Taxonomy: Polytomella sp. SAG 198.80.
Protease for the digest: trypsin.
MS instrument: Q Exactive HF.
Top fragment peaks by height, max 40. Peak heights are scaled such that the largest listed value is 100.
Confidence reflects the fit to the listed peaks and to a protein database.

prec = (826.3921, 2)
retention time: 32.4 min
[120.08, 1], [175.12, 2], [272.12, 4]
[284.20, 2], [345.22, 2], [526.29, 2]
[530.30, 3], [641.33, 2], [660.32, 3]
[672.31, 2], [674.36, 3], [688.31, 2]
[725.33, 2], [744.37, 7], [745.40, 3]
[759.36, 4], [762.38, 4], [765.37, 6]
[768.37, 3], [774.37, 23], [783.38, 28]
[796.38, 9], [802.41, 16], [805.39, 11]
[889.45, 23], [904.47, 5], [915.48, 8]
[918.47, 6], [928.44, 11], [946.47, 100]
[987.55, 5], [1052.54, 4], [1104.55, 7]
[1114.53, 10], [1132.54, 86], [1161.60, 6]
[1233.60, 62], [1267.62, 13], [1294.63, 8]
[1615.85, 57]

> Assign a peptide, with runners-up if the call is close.
GDVFTWGSGSQGQLGR
Estimated confidence: 99%

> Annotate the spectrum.
120.08  imm. F
175.12  y1
272.12  b3
345.22  y3
530.30  y5
641.33  y6-NH3
688.31  b6-H2O
745.40  y7
802.41  y8
889.45  y9
946.47  y10
1114.53  y11-H2O
1132.54  y11
1233.60  y12

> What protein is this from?
Uncharacterized protein (PPAR00522_LOCUS15655, A0A7S0V736, Polytomella parva), residues 525 to 540.

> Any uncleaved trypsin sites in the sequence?
None were missed.